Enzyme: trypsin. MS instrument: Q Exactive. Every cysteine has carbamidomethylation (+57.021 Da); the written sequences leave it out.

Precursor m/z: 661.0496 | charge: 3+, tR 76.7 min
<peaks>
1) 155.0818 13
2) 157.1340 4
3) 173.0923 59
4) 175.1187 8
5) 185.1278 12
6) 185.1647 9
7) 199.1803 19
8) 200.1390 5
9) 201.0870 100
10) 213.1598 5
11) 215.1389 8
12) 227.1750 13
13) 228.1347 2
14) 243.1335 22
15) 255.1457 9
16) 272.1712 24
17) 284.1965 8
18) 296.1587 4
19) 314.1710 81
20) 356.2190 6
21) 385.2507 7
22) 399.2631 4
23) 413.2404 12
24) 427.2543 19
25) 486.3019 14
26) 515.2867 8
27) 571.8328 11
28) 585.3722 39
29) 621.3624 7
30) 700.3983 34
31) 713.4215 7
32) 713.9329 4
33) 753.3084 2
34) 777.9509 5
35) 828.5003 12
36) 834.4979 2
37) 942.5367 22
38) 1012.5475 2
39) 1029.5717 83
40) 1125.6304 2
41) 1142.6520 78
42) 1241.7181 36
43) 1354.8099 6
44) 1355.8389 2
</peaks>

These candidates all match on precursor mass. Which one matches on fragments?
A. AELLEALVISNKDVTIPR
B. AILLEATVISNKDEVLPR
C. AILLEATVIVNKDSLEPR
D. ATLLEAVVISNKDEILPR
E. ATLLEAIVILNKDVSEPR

A, AELLEALVISNKDVTIPR. Totals of matched b and y ions: 21 for A, 5 for B, 3 for C, 5 for D and 4 for E.

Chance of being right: 99%
Assigned peaks: 157.13 = internal AL-CO, 173.09 = a(2), 175.12 = y(1), 185.13 = internal AL, 185.16 = internal LV-CO, 199.18 = internal LL-CO, 201.09 = b(2), 213.16 = internal LV, 215.14 = internal TI, 227.18 = internal LL, 243.13 = internal EL, 255.15 = y(2)-NH3, 272.17 = y(2), 284.20 = internal ALV, 296.16 = b(3)-H2O, 314.17 = b(3), 356.22 = internal ELL, 385.25 = y(3), 399.26 = a(4), 413.24 = internal EALV, 427.25 = b(4), 486.30 = y(4), 515.29 = y(9)^2+, 571.83 = y(10)^2+, 585.37 = y(5), 621.36 = y(11)^2+, 700.40 = y(6), 713.42 = y(13)^2+, 777.95 = y(14)^2+, 828.50 = y(7), 834.50 = y(15)^2+, 942.54 = y(8), 1012.55 = y(9)-NH3, 1029.57 = y(9), 1125.63 = y(10)-NH3, 1142.65 = y(10), 1241.72 = y(11), 1354.81 = y(12)